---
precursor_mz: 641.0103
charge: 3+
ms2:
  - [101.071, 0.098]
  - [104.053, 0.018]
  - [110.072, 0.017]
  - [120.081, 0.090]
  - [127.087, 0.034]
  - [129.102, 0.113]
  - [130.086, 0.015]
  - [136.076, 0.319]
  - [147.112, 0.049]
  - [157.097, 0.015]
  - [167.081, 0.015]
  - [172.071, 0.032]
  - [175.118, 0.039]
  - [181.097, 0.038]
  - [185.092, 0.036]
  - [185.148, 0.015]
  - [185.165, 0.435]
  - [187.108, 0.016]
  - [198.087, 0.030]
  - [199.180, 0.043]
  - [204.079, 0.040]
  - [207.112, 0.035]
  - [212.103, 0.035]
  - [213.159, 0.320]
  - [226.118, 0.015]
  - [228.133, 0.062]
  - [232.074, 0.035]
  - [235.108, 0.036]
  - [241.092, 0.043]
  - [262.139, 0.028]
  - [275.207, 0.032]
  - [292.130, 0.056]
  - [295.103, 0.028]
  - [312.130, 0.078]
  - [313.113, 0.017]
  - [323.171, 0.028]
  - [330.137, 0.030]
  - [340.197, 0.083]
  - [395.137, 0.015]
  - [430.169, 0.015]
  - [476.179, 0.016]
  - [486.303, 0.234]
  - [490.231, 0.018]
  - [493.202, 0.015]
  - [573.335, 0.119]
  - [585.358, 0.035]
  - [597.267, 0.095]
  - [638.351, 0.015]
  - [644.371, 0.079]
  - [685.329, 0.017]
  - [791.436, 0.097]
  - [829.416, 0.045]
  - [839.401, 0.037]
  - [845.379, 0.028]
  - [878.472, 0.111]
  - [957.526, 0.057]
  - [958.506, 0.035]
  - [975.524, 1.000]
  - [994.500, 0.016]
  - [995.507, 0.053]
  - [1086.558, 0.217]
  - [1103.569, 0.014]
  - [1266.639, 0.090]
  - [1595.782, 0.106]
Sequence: VLINGSAYQPSFASPNKK
Assignment confidence: confident, 99%
Alternatives: none close
PTMs: none | Precursor mass error: -0.7 ppm | Intensity explained: 80% | Taxon: Homo sapiens | Precursor neutral mass: 1920.009 Da | Residues the ladder does not order: V1-L2, N4-A7, Y8-Q9, P15-N16
Annotation: 975.524: y9 | 185.165: a2 | 213.159: b2 | 136.076: immonium Y | 486.303: y4 | 1086.558: y10-NH3 | 573.335: y5 | 129.102: y1-H2O | 878.472: y8 | 1595.782: y15 | 101.071: immonium Q | 791.436: y7 | 120.081: immonium F | 1266.639: y11 | 340.197: int. PNK | 644.371: y6 | 228.133: int. IN | 292.130: int. YQ | 147.112: y1 | 185.092: int. PS | 235.108: int. AY | 212.103: int. PN | 958.506: y9-NH3 | 207.112: int. AY-CO | 172.071: int. NG | 275.207: y2 | 330.137: int. NGSA | 490.231: int. PSFAS | 157.097: int. PS-CO | 638.351: b7-NH3 | 130.086: y1-NH3 | 167.081: int. PS-H2O | 226.118: int. QP

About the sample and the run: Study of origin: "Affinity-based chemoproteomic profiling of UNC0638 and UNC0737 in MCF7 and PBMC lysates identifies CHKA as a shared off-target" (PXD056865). Organism of origin: Homo sapiens. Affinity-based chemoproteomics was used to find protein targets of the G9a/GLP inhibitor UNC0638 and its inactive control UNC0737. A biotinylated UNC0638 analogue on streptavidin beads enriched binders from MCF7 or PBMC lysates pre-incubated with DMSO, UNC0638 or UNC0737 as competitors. The enzyme used for digestion was trypsin. The measurements were made on Q Exactive. Where isotope peaks gave a fragment's charge, it was converted to its singly charged m/z.